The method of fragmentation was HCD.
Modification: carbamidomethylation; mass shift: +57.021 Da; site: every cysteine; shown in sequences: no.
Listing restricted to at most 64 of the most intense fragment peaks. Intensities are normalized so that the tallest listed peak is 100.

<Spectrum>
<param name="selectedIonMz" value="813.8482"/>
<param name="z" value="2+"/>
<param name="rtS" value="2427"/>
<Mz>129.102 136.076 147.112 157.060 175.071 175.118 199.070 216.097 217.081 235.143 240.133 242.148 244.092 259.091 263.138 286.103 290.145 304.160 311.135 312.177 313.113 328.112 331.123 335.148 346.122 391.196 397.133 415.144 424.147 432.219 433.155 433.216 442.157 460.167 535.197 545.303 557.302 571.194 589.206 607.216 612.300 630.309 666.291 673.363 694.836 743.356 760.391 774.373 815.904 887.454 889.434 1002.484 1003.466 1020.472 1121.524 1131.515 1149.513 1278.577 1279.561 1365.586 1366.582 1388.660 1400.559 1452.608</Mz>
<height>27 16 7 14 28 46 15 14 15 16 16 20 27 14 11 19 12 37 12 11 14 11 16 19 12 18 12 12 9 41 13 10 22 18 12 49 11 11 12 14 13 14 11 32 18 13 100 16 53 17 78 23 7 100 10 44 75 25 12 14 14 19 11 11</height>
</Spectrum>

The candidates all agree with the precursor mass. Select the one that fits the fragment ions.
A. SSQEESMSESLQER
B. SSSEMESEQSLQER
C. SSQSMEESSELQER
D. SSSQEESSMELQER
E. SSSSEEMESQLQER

E. Matched ions (b and y): 6 for A, 9 for B, 6 for C, 7 for D and 12 for E.

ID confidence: 99%
Interpreted peaks: 175.118: y(1)+ | 304.160: y(2)+ | 432.219: y(3)+ | 545.303: y(4)+ | 673.363: y(5)+ | 760.391: y(6)+ | 889.434: y(7)+ | 1020.472: y(8)+ | 1149.513: y(9)+ | 1365.586: y(11)+ | 175.071: b(2)+ | 607.216: b(6)+ | 1131.515: y(9)-H2O+ | 157.060: b(2)-H2O+ | 244.092: b(3)-H2O+ | 331.123: b(4)-H2O+ | 460.167: b(5)-H2O+ | 589.206: b(6)-H2O+ | 199.070: int(SE-H2O) | 216.097: int(SQ) | 217.081: int(SE) | 242.148: int(QL) | 259.091: int(EE) | 328.112: int(SEE-H2O) | 346.122: int(SEE) | 433.155: int(SSEE) | 1366.582: y(11)+ 13C